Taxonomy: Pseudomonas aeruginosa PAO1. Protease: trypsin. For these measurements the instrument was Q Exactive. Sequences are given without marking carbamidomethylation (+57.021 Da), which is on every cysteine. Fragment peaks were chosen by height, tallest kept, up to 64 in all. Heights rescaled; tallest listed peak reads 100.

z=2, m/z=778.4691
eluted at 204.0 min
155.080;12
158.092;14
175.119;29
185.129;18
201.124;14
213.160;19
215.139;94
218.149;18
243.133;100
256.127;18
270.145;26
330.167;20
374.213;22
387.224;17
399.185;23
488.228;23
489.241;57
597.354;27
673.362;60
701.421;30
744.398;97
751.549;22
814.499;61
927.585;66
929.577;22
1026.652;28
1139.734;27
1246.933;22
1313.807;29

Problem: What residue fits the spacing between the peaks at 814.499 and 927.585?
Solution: The observed gap, 113.086, agrees with the residue mass of leucine or isoleucine (L/I), 113.084.

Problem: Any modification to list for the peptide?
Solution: The answer is no.

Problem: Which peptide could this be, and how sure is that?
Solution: LESSLVLLVEAALAK
P(correct): 0.99

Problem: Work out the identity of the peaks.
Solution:
mz,ion
185.13,AL internal
201.12,y2-NH3
213.16,LV internal
215.14,a2
218.15,y2
243.13,b2
330.17,b3
387.22,SSLV internal
399.19,b4-H2O
701.42,y7
814.50,y8
927.59,y9
1026.65,y10
1139.73,y11
1313.81,y13

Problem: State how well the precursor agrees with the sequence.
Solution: That is an error of +0.2 ppm, since the calculated m/z is 778.4689.

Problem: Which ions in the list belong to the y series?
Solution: y2, y7, y8, y9, y10, y11 and y13.

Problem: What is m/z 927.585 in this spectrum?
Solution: Identity of m/z 927.585: y9 - the last 9 residues (LLVEAALAK), charge 1+.